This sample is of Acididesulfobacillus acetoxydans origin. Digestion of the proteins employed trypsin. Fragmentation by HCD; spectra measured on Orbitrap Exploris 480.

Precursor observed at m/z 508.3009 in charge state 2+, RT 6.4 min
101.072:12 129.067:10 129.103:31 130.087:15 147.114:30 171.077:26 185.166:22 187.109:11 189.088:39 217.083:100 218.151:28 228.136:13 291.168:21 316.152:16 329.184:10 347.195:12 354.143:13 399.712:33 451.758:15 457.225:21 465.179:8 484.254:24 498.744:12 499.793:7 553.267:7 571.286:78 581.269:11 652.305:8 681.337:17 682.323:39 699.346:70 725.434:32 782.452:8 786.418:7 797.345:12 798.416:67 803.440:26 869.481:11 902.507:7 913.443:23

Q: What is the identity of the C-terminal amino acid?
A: Lysine, i.e. K.

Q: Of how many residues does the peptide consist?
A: Peptide length = 9 residues.

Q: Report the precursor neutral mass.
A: By the relation M = (m/z − 1.00728) × 2, M is 1014.587 Da.

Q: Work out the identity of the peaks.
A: y1 +K at 147.114, y3 +GS at 291.168, y7 at 803.440, y8 +V at 902.507, y8^2 at 451.758, b6 at 725.434, b7 +G at 782.452, b8 +S at 869.481, y1-H2O at 129.103, y1-NH3 at 130.087, y6-H2O^2 at 329.184, y7-NH3 at 786.418, a2 at 185.166, prec-NH3^2 at 499.793, imm. Q at 101.072

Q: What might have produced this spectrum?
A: LVQRLDGSK
Confidence in the match: 99%

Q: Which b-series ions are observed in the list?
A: b6, b7 and b8.